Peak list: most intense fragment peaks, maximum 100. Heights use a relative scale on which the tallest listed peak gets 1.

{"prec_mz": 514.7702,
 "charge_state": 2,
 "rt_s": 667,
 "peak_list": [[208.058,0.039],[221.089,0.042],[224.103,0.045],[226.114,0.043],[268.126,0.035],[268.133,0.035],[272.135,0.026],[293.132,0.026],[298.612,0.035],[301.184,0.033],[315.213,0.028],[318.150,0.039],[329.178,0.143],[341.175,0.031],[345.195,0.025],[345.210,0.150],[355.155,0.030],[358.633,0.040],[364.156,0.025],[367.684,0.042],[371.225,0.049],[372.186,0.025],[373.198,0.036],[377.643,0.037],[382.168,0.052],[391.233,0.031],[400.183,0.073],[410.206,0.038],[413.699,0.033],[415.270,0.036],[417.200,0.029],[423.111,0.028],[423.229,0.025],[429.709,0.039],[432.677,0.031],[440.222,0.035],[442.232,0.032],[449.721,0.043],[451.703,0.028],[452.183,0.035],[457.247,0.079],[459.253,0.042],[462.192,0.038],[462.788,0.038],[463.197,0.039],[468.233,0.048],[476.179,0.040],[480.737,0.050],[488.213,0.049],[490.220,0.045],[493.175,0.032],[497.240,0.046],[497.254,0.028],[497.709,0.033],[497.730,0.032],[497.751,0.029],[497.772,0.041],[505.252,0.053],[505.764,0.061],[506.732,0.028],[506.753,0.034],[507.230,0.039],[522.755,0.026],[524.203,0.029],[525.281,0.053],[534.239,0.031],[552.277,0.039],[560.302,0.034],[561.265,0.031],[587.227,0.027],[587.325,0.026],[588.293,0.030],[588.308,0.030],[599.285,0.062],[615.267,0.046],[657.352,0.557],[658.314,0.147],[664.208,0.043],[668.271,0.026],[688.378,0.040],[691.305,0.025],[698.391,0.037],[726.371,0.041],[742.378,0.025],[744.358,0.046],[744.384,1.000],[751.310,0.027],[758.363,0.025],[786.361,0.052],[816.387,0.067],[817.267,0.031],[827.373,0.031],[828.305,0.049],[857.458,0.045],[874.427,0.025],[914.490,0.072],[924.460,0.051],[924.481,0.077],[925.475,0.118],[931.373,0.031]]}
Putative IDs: {"NGISPTNPTK": "99%"}
Error: -3.9 ppm; Neutral mass: 1027.526 Da; Order not shown by the fragments: P8-K10
Assignments:
268.126	b3-NH3
272.135	y5-NH3^2
329.178	y6^2
345.210	y3
355.155	b4-NH3
372.186	b4
400.183	int(SPTN)
442.232	y4-NH3
459.253	y4
505.764	precursor-H2O^2
552.277	b6-H2O
560.302	y5
657.352	y6
726.371	y7-H2O
744.384	y7
857.458	y8
914.490	y9

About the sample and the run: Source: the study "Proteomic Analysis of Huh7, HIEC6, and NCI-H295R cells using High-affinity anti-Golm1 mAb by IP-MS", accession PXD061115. Source organism: Homo sapiens. Recorded for this sample: strain: HIEC-6; treatment: anti-Golm1 (GP73) antibody pull-down; extract: immunoprecipitation. The digesting enzyme was trypsin. Data were collected on Bruker Daltonics timsTOF series.